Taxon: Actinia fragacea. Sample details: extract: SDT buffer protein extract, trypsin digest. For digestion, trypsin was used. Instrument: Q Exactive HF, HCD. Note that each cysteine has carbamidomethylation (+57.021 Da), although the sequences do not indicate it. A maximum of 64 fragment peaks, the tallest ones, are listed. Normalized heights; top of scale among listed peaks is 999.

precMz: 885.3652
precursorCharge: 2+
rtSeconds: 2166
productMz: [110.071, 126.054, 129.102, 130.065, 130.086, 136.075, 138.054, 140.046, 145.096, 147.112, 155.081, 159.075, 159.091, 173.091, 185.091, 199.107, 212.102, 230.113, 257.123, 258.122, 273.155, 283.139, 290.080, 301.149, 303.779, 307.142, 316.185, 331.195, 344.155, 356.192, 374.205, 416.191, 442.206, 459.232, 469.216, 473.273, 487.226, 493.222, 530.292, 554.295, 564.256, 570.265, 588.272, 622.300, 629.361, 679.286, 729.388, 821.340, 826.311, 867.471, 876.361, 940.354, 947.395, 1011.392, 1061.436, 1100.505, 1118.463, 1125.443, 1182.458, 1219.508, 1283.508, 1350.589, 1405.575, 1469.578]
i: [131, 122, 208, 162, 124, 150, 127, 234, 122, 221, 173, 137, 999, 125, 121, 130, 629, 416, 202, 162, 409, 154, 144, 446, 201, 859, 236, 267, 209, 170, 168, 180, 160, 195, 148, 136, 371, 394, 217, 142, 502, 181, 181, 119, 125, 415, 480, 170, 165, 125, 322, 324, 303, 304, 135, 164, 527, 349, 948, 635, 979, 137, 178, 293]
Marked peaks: 129.102: y1-H2O, 130.086: y1-NH3, 145.096: a2, 147.112: y1, 155.081: b2-H2O, 159.075: internal TG, 159.091: immonium W, 173.091: b2, 212.102: b3-H2O, 230.113: b3, 258.122: internal AW, 273.155: a4, 283.139: b4-H2O, 301.149: b4, 307.142: y2, 344.155: internal TGNA, 416.191: internal TGAW, 459.232: a5, 469.216: b5-H2O, 487.226: b5, 493.222: y3, 564.256: y4, 570.265: b6-H2O, 588.272: b6, 679.286: y5, 826.311: y6, 876.361: precursor-H2O 2+, 940.354: y7, 947.395: y8-CH4SO, 1011.392: y8, 1061.436: y9-CH4SO, 1118.463: y10-CH4SO, 1125.443: y9, 1182.458: y10, 1219.508: y11-CH4SO, 1283.508: y11, 1469.578: y12
Match: ATGAWTGNANM(ox)DAWCK
Chance of being right: 90%
Mods: oxidation on M11 | Formula: C74H108N22O25S2 | Error: -7.8 ppm | Intensity explained: 74% | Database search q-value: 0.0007 | Protein: Acidic mammalian chitinase-like (LOC116305530, A0A6P8IZG9) | Protein positions: 726-741